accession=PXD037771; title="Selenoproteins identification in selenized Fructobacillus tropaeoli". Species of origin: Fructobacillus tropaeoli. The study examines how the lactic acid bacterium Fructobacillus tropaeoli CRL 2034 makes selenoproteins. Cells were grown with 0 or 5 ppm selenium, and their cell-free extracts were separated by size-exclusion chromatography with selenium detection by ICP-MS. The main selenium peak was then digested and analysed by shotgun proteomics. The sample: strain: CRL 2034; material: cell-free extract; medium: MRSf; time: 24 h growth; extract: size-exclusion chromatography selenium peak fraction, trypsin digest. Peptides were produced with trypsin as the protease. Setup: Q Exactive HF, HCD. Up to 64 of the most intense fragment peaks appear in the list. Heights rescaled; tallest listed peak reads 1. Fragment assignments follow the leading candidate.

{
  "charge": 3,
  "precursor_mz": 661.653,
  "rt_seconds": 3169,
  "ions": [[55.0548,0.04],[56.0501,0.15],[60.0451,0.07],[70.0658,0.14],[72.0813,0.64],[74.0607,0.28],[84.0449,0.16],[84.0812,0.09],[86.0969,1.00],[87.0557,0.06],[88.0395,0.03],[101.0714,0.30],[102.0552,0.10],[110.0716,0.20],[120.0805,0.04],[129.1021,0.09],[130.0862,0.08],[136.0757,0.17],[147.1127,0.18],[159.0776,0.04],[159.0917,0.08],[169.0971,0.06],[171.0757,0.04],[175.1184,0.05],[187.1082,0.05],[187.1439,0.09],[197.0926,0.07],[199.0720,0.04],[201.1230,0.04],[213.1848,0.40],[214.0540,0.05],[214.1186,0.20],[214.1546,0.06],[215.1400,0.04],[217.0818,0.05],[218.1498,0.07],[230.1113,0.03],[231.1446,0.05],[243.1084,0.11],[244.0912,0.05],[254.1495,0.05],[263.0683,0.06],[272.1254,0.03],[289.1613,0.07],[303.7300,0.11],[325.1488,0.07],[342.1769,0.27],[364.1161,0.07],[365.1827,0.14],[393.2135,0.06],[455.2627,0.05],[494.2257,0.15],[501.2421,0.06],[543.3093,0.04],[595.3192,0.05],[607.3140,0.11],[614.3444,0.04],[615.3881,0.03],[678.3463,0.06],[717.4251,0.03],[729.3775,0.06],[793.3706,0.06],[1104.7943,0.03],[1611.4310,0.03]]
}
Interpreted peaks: 60.05 Imm-S | 72.08 Imm-V | 74.06 y1²⁺ | 84.04 Imm-E-H2O | 84.08 Imm-K-NH3 | 86.10 Imm-L/I | 87.06 Imm-N | 88.04 Imm-D | 101.07 Imm-Q | 102.06 Imm-E | 129.10 y1-H2O | 130.09 y1-NH3 | 147.11 y1 | 159.08 internal GT | 187.14 internal TL-CO | 197.09 b2-NH3 | 199.07 internal SE-H2O | 201.12 y2-NH3 | 214.12 b2 | 215.14 internal TL | 217.08 internal SE | 218.15 y2 | 243.11 internal NQ | 263.07 internal M[Oxidation]D | 325.15 b3-NH3 | 342.18 b3 | 364.12 internal TM[Oxidation]D | 365.18 y3 | 455.26 b4 | 494.23 y4 | 543.31 y5-CH4SO | 595.32 b6-H2O | 607.31 y5 | 678.35 y6 | 729.38 y7-CH4SO | 793.37 y7
Candidate: VNQIGTLSETM[Oxidation]DAIEM[Oxidation]AK (prob. 0.99)
Calculated monoisotopic mass: 1981.9336 Da | Precursor neutral mass: 1981.937 Da | Order not shown by the fragments: V1-N2, G5-M11